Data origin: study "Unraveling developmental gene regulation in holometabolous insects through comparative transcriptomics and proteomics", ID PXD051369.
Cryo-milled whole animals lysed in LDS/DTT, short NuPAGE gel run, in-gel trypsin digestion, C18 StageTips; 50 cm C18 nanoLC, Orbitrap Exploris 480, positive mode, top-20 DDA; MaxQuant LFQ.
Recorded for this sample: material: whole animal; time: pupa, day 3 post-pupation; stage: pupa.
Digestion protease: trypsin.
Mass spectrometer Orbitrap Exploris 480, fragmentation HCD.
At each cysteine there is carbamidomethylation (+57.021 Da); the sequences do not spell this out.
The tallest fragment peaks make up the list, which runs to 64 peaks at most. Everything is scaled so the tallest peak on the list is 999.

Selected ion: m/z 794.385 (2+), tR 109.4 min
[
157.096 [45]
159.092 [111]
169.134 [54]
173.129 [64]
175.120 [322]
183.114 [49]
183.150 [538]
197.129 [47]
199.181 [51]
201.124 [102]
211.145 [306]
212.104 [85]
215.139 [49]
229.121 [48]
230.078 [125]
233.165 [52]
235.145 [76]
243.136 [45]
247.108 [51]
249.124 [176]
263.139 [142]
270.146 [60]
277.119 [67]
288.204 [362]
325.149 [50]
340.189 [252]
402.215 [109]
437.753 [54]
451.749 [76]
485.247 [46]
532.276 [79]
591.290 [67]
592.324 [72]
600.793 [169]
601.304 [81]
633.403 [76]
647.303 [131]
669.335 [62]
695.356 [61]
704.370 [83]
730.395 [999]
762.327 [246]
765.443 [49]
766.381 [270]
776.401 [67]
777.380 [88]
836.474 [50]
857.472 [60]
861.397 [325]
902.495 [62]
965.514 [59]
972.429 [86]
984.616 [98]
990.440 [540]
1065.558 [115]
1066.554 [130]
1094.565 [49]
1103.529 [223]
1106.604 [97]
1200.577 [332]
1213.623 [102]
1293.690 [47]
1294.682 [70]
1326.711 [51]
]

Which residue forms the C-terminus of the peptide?
Arginine [R].

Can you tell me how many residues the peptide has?
13 residues.

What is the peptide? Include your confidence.
[Gln->pyro-Glu]-QYIPLEVDDEDLR
Assignment confidence: very strong
Close rivals: none in contention

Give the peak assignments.
175.120 -> y1, 288.204 -> y2, 532.276 -> y4, 647.303 -> y5, 762.327 -> y6, 861.397 -> y7, 990.440 -> y8, 1103.529 -> y9, 1200.577 -> y10, 600.793 -> y10(2+), 972.429 -> y8-H2O, 247.108 -> a2, 340.189 -> internal PLE

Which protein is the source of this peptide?
26S proteasome non-ATPase regulatory subunit 2 (A0A8R1WNQ0), residues 281 to 293; it is shared, with other genes numbering 1.

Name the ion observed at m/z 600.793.
The annotation at m/z 600.793 is y10(2+), which stands for the last 10 residues (PLEVDDEDLR), charge 2+.

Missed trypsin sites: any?
There are none.

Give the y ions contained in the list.
y1, y2, y4, y5, y6, y7, y8, y9 and y10.